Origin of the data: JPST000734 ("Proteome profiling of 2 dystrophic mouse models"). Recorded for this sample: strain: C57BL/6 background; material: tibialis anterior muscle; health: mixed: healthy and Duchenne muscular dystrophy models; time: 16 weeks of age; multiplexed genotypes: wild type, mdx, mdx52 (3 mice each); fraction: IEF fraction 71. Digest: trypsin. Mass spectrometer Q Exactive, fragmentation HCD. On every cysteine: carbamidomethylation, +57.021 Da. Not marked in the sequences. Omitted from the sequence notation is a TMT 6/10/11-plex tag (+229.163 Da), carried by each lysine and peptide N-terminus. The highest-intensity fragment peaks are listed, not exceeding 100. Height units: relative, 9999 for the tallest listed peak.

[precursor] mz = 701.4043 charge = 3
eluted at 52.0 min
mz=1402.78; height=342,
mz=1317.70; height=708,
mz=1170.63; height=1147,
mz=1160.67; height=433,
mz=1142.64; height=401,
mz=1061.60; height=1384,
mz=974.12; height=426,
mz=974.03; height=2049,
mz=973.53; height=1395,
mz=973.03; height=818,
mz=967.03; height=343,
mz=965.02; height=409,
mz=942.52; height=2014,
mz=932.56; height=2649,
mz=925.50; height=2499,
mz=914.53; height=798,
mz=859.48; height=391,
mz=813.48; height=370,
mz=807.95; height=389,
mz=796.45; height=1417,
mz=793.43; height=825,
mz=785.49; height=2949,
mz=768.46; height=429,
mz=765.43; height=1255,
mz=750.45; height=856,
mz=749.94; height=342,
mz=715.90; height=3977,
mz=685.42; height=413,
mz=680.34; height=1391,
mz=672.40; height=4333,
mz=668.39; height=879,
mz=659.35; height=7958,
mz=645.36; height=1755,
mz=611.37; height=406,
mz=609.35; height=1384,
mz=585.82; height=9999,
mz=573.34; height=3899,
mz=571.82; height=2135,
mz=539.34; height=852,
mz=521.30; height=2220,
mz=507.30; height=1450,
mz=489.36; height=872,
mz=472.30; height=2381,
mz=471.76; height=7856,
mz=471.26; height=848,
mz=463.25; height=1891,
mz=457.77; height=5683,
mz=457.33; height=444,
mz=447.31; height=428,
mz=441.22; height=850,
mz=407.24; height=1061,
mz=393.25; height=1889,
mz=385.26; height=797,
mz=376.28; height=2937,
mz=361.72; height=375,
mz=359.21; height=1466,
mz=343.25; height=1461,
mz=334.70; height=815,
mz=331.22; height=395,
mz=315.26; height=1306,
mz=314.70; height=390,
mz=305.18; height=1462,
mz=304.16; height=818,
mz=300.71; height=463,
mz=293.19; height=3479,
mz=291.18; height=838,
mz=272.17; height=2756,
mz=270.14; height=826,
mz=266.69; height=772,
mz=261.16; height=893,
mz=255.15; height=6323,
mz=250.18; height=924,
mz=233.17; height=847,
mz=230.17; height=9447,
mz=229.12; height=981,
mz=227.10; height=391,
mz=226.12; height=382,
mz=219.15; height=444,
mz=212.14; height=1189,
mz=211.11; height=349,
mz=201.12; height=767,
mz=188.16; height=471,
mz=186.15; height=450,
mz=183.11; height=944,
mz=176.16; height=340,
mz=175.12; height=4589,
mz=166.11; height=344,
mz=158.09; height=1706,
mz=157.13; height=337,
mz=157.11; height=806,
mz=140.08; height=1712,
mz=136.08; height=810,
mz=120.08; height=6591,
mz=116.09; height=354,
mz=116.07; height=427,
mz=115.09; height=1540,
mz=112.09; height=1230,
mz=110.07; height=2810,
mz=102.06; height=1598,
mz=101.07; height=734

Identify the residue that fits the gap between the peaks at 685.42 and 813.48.
The gap amounts to 128.06; the matching residue is glutamine (Q) at residue mass 128.06.

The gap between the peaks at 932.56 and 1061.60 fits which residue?
Observed difference: 129.04. Matching residue: glutamate (E). Residue mass: 129.04.

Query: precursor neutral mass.
It is 2101.191 Da, since (m/z − 1.00728) × 3 gives that value.

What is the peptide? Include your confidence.
LREGQEVEFLVTSLPR
Assignment confidence: fairly high

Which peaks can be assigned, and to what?
101.07	immonium Q
102.06	immonium E
112.09	immonium R-NH3
120.08	immonium F
157.11	y1-H2O
158.09	y1-NH3
175.12	y1
183.11	int(VT-H2O)
201.12	int(VT)
211.11	int(EV-H2O)
229.12	int(EV)
230.17	cleaved tag
233.17	int(FL-CO)
250.18	b2^2
255.15	y2-NH3
261.16	int(FL)
272.17	y2
314.70	b3^2
315.26	a1
334.70	b4-NH3^2
343.25	b1
385.26	y3
393.25	y7^2
407.24	b5^2
463.25	b6-NH3^2
471.76	b6^2
521.30	b7^2
573.34	y5
585.82	b8^2
611.37	b3-NH3
645.36	y11^2
659.35	b9^2
668.39	b4-NH3
672.40	y6
685.42	b4
715.90	b10^2
765.43	b11^2
768.46	y7-NH3
785.49	y7
796.45	b5-NH3
813.48	b5
914.53	a6
925.50	b6-NH3
932.56	y8
942.52	b6
1061.60	y9
1142.64	a8
1160.67	y10
1170.63	b8
1317.70	b9

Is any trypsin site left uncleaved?
Uncut after R2; total 1.

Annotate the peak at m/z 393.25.
That's y7^2 at m/z 393.25, in other words the last 7 residues (LVTSLPR), charge 2+.